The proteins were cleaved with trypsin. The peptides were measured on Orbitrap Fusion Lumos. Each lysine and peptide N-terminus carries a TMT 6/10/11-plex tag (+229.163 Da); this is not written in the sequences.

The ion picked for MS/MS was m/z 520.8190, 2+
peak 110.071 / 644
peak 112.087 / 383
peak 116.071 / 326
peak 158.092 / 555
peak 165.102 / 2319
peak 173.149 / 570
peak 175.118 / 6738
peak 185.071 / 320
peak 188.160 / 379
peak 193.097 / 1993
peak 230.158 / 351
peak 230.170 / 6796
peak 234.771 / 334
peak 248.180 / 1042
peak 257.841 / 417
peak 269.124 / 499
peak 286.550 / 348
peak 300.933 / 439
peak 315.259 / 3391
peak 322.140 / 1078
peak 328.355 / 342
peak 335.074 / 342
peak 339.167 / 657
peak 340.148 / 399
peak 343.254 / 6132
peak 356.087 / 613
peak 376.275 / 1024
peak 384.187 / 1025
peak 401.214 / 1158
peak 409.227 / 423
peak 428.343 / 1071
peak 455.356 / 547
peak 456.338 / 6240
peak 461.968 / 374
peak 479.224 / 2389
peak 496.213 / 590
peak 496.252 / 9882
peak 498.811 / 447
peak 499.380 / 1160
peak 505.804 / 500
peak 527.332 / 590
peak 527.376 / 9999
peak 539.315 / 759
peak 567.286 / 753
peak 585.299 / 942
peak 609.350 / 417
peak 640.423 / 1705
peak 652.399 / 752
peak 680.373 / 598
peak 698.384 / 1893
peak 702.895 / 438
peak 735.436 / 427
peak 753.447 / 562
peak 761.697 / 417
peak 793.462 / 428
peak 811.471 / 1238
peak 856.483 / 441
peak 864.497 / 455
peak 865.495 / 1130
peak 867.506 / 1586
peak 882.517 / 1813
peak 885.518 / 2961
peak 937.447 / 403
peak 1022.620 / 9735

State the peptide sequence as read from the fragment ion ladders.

Since the precursor at m/z 520.8190 has charge 2+, its neutral mass is 1039.623 Da.

The y series is read from the C-terminus and starts from water plus a proton (19.018):
y1 175.118: +156.100 = R
y3 401.214: +226.096 = a gap that fits E + P (order open)
y5 585.299: +184.085 = a gap that fits P + S (order open)
y6 698.384: +113.085 = L/I
Gap from the last y ion to MH+: 342.25 = L/I with the terminal +229.16

b series read N-terminus first; origin at a proton (1.007):
b1 343.254: +342.247 = L/I with the terminal +229.16
b2 456.338: +113.084 = L/I
b3 527.376: +71.038 = A
b4 640.423: +113.047 = P(+15.99)
Final b -> MH+ less water: 382.20 = a gap of unknown composition

That gives LLAP[+15.9949][gap 226.096]R; these steps do not settle the rest. Read L as L or I.

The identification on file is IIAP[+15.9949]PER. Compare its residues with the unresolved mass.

- PE: calculated 226.095, observed 226.096
Calculated mass 1039.623 Da; observed 1039.623 Da.

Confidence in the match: 90%
Peaks accounted for:
m/z 527.38: b3
m/z 496.25: y4-H2O
m/z 230.17: intact tag
m/z 175.12: y1
m/z 456.34: b2
m/z 343.25: b1
m/z 315.26: a1
m/z 698.38: y6
m/z 640.42: b4
m/z 499.38: a3
m/z 401.21: y3
m/z 322.14: int. P[+15.9949]PE-H2O
m/z 428.34: a2
m/z 384.19: y3-NH3
m/z 585.30: y5
m/z 567.29: y5-H2O
m/z 680.37: y6-H2O
m/z 158.09: y1-NH3
m/z 340.15: int. P[+15.9949]PE
m/z 112.09: immonium R-NH3